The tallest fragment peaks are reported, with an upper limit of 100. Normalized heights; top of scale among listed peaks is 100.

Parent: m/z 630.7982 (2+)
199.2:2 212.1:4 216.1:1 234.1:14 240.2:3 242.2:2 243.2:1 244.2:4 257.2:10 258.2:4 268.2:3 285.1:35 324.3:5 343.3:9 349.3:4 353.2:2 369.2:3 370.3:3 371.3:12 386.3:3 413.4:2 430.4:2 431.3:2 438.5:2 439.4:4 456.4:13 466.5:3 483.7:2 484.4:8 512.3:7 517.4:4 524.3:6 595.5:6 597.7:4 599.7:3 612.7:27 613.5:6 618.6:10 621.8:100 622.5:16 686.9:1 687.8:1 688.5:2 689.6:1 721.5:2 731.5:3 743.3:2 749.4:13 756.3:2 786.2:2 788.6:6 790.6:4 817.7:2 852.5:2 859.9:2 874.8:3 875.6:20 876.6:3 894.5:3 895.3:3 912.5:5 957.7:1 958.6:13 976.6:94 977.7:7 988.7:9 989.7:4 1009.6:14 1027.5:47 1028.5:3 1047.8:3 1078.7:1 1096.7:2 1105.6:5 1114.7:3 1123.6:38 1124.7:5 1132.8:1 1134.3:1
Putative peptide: HFTSYIYDSK (confidence 0.99)
Mods: none; Calculated mass: 1259.5823 Da; Explained intensity: 67%; Bonds covered: 8 of 9; Measured neutral mass: 1259.582 Da
Fragment ions: 234.1 [y2], 257.2 [a2], 285.1 [b2], 349.3 [y3], 386.3 [b3], 438.5 [y7 2+], 512.3 [y4], 621.8 [precursor-H2O 2+], 721.5 [a6], 731.5 [b6-H2O], 749.4 [b6], 788.6 [y6], 875.6 [y7], 876.6 [y7 isotope], 894.5 [b7-H2O], 912.5 [b7], 958.6 [y8-H2O], 976.6 [y8], 977.7 [y8 isotope], 1009.6 [b8-H2O], 1027.5 [b8], 1028.5 [b8 isotope], 1096.7 [b9-H2O], 1105.6 [y9-H2O], 1114.7 [b9], 1123.6 [y9], 1124.7 [y9 isotope]

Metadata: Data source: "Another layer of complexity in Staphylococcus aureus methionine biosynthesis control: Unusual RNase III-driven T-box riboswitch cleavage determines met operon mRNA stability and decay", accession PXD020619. Taxon: Staphylococcus aureus subsp. aureus str. Newman. enzyme=trypsin. The fragment scans are low resolution (about ±0.5 m/z).